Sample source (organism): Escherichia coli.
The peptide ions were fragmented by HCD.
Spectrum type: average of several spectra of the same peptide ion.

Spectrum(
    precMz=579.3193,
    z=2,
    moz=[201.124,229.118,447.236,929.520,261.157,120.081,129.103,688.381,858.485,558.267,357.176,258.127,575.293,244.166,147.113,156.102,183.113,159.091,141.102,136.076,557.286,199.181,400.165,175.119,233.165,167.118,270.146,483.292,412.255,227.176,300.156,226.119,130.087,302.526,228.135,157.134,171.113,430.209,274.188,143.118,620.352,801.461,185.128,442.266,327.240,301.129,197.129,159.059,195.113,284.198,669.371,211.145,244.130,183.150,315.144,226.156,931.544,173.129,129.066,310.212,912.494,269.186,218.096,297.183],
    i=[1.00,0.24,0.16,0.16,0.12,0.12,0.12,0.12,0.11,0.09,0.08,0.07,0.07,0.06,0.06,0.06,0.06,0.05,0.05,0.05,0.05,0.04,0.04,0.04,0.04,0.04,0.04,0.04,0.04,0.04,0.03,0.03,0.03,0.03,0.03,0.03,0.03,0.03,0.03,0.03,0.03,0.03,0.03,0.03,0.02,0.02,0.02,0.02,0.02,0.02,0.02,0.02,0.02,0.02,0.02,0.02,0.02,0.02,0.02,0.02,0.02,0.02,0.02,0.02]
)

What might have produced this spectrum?
* DIAGLLQWNK 99%

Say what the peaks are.
mz,ion
129.066,int. AG
129.103,y1-H2O
130.087,y1-NH3
143.118,int. GL-CO
147.113,y1
157.134,int. IA-CO
159.091,imm. W
171.113,int. GL
185.128,int. IA
199.181,int. LL-CO
201.124,a2
227.176,int. LL
229.118,b2
244.130,y2-NH3
261.157,y2
284.198,int. GLL
300.156,b3
301.129,int. WN
315.144,int. QW
357.176,b4
412.255,int. GLLQ
430.209,y3-NH3
447.236,y3
557.286,y4-H2O
558.267,y4-NH3
575.293,y4
688.381,y5
801.461,y6
858.485,y7
912.494,y8-NH3
929.520,y8

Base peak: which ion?
The signal at m/z 201.124 is annotated a2: the first 2 residues (DI), charge 1+, minus CO.

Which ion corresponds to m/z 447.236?
The peak at m/z 447.236 is y3: the last 3 residues (WNK), charge 1+.